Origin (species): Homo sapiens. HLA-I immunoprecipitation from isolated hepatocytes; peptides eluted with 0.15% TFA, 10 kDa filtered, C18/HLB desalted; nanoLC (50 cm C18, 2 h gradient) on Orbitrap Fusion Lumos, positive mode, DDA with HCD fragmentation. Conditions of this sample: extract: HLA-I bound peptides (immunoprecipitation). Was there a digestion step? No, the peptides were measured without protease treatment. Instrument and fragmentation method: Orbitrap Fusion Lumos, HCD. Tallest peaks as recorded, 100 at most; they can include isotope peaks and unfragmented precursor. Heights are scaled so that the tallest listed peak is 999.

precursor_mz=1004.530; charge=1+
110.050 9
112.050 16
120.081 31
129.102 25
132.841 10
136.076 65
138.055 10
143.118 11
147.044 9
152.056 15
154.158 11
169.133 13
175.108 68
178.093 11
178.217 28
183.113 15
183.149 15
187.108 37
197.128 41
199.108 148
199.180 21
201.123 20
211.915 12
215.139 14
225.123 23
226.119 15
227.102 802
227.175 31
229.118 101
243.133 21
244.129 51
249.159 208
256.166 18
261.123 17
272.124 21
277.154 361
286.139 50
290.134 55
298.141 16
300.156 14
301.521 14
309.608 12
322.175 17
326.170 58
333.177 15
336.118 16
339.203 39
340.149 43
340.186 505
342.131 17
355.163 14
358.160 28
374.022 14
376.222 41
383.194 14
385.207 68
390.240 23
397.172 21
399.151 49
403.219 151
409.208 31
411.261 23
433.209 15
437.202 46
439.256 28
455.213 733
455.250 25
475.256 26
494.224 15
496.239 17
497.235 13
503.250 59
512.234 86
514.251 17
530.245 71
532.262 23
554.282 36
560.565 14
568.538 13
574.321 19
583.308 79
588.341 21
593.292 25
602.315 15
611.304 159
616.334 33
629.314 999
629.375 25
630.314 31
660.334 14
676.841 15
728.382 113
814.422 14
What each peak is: 175.108 y2, 290.134 y3, 403.219 y4, 532.262 y5, 629.314 y6, 728.382 y7, 277.154 b2, 376.222 b3, 602.315 b5, 272.124 y3-H2O, 385.207 y4-H2O, 514.251 y5-H2O, 611.304 y6-H2O, 249.159 a2, 574.321 a5, 286.139 int. LDG, 322.175 int. PEL-H2O, 326.170 int. VPE, 340.149 int. ELD-H2O, 340.186 int. PEL, 358.160 int. ELD, 439.256 int. LVPE, 455.213 int. PELD, 512.234 int. PELDG, 136.076 imm Y, 630.314 y6 M+1
Best match: YLVPELDGV
Match confidence: very high, 99%
Modified residues: none
Chemical formula: C47H73N9O15
Calculated mass: 1003.5226 Da
Bonds covered: 6 of 8
Protein: Vacuolar protein sorting-associated protein 16 homolog (VPS16, Q9H269)
Species: Homo sapiens
Precursor neutral mass: 1003.523 Da
Stretches of unproven order: Y1-L2, G8-V9